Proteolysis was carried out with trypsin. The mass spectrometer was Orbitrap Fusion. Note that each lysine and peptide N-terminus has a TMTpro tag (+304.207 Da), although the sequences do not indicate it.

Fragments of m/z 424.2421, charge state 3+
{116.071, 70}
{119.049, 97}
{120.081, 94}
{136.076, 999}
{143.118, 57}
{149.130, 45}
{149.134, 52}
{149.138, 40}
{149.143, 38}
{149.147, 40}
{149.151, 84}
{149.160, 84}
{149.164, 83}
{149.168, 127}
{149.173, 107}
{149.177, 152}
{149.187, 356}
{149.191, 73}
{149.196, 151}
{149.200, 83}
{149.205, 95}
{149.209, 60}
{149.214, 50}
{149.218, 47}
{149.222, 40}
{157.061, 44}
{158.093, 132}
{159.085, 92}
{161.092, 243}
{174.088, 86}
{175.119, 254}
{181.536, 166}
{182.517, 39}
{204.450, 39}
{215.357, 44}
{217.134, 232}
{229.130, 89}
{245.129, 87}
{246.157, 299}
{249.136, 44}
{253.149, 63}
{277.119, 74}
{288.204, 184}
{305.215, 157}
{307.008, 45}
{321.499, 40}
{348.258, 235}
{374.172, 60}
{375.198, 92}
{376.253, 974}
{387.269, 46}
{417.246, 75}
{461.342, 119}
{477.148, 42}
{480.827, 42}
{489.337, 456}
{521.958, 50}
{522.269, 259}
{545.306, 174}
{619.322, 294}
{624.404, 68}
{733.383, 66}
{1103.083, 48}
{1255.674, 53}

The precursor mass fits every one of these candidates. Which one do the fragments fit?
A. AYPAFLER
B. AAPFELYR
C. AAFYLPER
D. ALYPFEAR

D
Match counts for b and y ions: 3 for A, 2 for B, 2 for C and 7 for D.

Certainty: 99%
Peak labels: 120.081 -> imm(F); 136.076 -> imm(Y); 158.093 -> y1-17; 175.119 -> y1; 217.134 -> internal PF-28; 229.130 -> y2-17; 245.129 -> internal PF; 246.157 -> y2; 277.119 -> internal FE; 305.215 -> tag ion; 348.258 -> a1; 374.172 -> internal PFE; 375.198 -> y3; 376.253 -> b1; 461.342 -> a2; 489.337 -> b2; 522.269 -> y4; 619.322 -> y5; 624.404 -> a3